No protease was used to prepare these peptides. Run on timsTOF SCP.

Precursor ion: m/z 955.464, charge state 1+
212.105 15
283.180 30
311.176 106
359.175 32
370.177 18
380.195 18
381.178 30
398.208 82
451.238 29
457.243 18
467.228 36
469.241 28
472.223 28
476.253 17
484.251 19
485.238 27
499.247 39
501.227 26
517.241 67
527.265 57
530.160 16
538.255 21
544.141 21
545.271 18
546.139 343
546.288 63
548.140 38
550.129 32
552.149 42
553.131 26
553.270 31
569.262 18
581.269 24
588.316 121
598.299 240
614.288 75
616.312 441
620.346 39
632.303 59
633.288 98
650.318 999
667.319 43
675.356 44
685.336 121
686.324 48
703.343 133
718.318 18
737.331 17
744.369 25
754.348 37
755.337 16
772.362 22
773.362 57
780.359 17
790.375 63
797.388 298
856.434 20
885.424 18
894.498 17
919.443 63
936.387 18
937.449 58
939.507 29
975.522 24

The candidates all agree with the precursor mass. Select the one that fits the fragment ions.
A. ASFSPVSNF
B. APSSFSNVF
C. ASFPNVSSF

ASFPNVSSF (C). Ion matches (b and y): 3 for A, 1 for B and 7 for C.

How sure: confident, 99%
Annotation: y6 (650.32) | b6 (616.31) | y7 (797.39) | b6-18 (598.30) | b7 (703.34) | b7-18 (685.34) | a6 (588.32) | internal PNV (311.18) | y6-17 (633.29) | internal PNVS (398.21) | b5 (517.24) | b8 (790.38) | y6-18 (632.30) | parent-18 (937.45) | b7-17 (686.32) | a7 (675.36) | internal FPN (359.18) | y5 (553.27) | internal PNVSS (485.24) | b8-18 (772.36) | y7-17 (780.36) | internal PN (212.11)